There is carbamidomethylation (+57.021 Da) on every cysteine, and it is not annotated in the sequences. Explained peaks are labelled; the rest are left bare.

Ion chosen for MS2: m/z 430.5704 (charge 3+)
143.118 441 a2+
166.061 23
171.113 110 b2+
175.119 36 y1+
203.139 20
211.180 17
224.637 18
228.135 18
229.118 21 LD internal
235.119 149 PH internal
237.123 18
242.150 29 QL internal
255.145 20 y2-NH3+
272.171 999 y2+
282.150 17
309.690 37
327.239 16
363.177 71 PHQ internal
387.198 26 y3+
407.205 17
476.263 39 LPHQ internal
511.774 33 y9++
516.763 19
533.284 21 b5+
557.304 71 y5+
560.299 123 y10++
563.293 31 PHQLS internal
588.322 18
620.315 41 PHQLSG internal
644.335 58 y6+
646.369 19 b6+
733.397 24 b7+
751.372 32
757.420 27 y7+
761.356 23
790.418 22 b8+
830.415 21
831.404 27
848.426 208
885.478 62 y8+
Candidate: GLPHQLSGLDPR, 0.99
Molecular formula: C56H92N18O17
Cleavages seen: 10 of 11
Precursor neutral mass: 1288.689 Da
Order taken from the database: G1-L2

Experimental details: Experimental condition: run type: standard. Peptide fragmentation: HCD. Material: synthetic peptides.